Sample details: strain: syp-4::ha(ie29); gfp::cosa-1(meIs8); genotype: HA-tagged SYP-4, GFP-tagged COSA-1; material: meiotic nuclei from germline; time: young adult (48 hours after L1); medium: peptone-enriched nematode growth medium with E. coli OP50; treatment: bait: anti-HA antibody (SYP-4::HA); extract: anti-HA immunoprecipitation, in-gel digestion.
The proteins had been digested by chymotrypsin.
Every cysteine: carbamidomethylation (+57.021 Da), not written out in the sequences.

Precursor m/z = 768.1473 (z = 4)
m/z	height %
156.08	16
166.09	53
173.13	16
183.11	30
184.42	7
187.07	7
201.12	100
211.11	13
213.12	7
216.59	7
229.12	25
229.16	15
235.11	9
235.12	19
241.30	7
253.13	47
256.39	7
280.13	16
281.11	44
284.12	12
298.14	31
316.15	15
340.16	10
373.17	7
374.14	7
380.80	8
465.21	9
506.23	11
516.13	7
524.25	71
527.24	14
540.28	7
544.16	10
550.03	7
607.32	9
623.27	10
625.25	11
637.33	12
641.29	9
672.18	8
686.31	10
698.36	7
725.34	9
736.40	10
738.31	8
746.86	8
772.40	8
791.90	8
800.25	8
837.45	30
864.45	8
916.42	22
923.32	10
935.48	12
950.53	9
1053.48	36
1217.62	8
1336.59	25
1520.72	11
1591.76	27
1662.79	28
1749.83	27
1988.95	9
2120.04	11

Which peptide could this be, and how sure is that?
KAEGCEVAAHPADIAAASKEIITVLPSSPH
Est. probability: 0.99

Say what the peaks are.
- y1, 156.08
- internal TV-CO, 173.13
- b2-NH3, 183.11
- internal EG, 187.07
- internal TV, 201.12
- internal EV-H2O, 211.11
- internal EV, 229.12
- y2-H2O, 235.12
- y2, 253.13
- internal PAD, 284.12
- y3, 340.16
- y5-H2O, 506.23
- y5, 524.25
- b10++, 527.24
- y6, 637.33
- b14++, 725.34
- y7, 736.40
- y8, 837.45
- b9, 916.42
- y9, 950.53
- b10, 1053.48
- b13, 1336.59
- b15, 1520.72
- b16, 1591.76
- b17, 1662.79
- b18, 1749.83
- b20-H2O, 1988.95
- b21, 2120.04